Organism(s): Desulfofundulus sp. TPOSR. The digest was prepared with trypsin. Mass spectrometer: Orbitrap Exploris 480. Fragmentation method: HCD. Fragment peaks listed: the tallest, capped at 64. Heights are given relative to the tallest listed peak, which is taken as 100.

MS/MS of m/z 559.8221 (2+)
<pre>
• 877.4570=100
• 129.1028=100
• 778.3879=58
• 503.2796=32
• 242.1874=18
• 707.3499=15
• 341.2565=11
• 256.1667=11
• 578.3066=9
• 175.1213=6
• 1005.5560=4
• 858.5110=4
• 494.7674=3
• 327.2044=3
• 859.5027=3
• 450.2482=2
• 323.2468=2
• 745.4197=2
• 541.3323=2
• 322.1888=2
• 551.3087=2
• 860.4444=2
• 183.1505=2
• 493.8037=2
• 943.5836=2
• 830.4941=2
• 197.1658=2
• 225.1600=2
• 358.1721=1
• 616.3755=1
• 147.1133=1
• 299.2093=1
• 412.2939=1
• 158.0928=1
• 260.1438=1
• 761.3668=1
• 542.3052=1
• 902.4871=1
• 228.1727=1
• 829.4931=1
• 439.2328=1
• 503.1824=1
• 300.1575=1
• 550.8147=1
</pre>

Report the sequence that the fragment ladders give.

The neutral mass is 1117.630 Da for the 2+ precursor at m/z 559.8221.

For the y series, read from the C-terminus and start from water plus a proton (19.018):
y1 175.1213: +156.1035 = R
y2 322.1888: +147.0675 = F
y3 450.2482: +128.0594 = Q
y4 578.3066: +128.0584 = Q
y5 707.3499: +129.0433 = E
y6 778.3879: +71.0380 = A
y7 877.4570: +99.0691 = V
y8 1005.5560: +128.0990 = K
Difference between MH+ and the last y ion: 113.08 = L/I

b series | from N-terminus | start H+ (1.007):
b2 242.1874: +241.1801 = maybe K + L/I; order not shown
b3 341.2565: +99.0691 = V
b4 412.2939: +71.0374 = A
b5 541.3323: +129.0384 = E

Answer: the peptide is IKVAEQQFR, with calculated mass 1117.624 Da. Telling L from I takes more than these masses.

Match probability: 99%
Annotated peaks: [(175.1213, "y1"), (322.1888, "y2"), (450.2482, "y3"), (578.3066, "y4"), (707.3499, "y5"), (778.3879, "y6"), (877.4570, "y7"), (439.2328, "y7^2"), (1005.5560, "y8"), (503.2796, "y8^2"), (242.1874, "b2"), (341.2565, "b3"), (412.2939, "b4"), (541.3323, "b5"), (158.0928, "y1-NH3"), (761.3668, "y6-NH3"), (494.7674, "y8-NH3^2"), (225.1600, "b2-NH3"), (323.2468, "b3-H2O"), (550.8147, "precursor-H2O^2"), (551.3087, "precursor-NH3^2"), (228.1727, "int(KV)"), (299.2093, "int(KVA)"), (300.1575, "int(VAE)")]